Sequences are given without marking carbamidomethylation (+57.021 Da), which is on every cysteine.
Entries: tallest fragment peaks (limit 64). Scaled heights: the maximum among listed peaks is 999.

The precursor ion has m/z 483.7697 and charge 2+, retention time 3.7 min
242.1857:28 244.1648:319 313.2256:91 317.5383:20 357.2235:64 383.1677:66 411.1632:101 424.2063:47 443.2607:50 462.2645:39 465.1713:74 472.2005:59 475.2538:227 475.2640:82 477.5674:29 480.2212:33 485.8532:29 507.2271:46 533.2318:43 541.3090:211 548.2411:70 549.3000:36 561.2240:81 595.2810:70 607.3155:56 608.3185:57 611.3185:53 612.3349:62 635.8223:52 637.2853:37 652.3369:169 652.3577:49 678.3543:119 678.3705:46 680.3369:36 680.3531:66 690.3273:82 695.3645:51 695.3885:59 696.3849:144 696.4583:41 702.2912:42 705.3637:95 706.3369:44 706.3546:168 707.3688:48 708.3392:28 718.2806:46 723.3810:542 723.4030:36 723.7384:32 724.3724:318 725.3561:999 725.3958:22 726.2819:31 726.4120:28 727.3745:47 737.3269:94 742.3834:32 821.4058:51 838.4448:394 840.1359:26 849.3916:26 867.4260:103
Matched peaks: 244.1648 = y(2)+ +PK, 443.2607 = y(4)+ +QA, 611.3185 = y(6)+ +D[Dehydrated]A, 725.3561 = y(7)+ +N, 838.4448 = y(8)+ +L, 242.1857 = b(2)+ +KL, 652.3369 = b(6)+, 723.3810 = b(7)+ +A, 708.3392 = y(7)-NH3+, 821.4058 = y(8)-NH3+, 705.3637 = b(7)-H2O+, 706.3546 = b(7)-NH3+, 475.2538 = p-NH3++, 411.1632 = int. ND[Dehydrated]AQ
Hits: {"KLND[Dehydrated]AQAPK": "85%"}
Chemical formula: C42H71N13O13 | Theoretical neutral mass: 965.5294 Da | Precursor mass error: -4.7 ppm | Matched intensity: 51% | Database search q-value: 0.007 | Observed mass: 965.525 Da

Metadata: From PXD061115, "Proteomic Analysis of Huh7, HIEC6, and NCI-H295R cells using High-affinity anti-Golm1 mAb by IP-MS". Sample origin: Homo sapiens. Experimental condition: strain: NCI-H295R; treatment: anti-Golm1 (GP73) antibody pull-down; extract: immunoprecipitation. The protein sample was treated with trypsin for digestion. Instrument of acquisition: Bruker Daltonics timsTOF series.